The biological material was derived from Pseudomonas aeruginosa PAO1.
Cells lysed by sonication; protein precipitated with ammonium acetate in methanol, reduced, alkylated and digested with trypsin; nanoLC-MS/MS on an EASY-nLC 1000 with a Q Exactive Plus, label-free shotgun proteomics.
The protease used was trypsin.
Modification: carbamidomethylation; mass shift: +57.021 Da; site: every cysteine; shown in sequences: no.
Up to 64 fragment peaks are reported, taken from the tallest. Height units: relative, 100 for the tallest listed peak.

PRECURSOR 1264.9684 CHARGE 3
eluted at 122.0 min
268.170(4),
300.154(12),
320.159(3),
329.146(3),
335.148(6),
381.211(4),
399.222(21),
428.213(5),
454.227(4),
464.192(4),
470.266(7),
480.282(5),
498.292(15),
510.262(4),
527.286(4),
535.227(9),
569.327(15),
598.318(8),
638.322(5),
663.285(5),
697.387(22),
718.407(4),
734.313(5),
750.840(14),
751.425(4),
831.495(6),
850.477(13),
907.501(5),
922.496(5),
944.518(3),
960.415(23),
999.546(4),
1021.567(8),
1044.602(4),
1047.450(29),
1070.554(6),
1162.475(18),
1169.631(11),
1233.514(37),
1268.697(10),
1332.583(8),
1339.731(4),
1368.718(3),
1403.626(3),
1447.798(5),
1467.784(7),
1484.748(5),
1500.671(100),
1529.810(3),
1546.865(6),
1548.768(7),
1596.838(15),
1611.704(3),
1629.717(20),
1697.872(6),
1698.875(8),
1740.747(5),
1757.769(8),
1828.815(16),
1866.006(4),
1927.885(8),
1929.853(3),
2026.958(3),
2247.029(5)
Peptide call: EAVVVAQPGAVGQQLVGYVVAQEPAVADSPEAQAECR (near certain)
Modifications: only the fixed ones | Formula: C163H262N46O56S | Intensity explained: 75% | Cleavages seen: 25 of 36 | From protein: PvdJ (pvdJ, Q9I181) | Residues: 1963-1999 | Precursor neutral mass: 3791.883 Da
Fragment ions: y2 = 335.148, y3 = 464.192, y4 = 535.227, y5 = 663.285, y8 = 960.415, y9 = 1047.450, y10 = 1162.475, y11 = 1233.514, y12 = 1332.583, y13 = 1403.626, y14 = 1500.671, y14^2+ = 750.840, y15 = 1629.717, y16 = 1757.769, y17 = 1828.815, y18 = 1927.885, y19 = 2026.958, y21 = 2247.029, y30^2+ = 1548.768, b3 = 300.154, b4 = 399.222, b5 = 498.292, b6 = 569.327, b7 = 697.387, b10 = 922.496, b11 = 1021.567, b15 = 1447.798, b16 = 1546.865, b19 = 1866.006, y15-H2O = 1611.704, y16-NH3 = 1740.747, b4-H2O = 381.211, b5-H2O = 480.282, int. VGY = 320.159, int. AQE = 329.146, int. VAQE = 428.213, int. PAVAD = 454.227, int. PGAVGQ = 510.262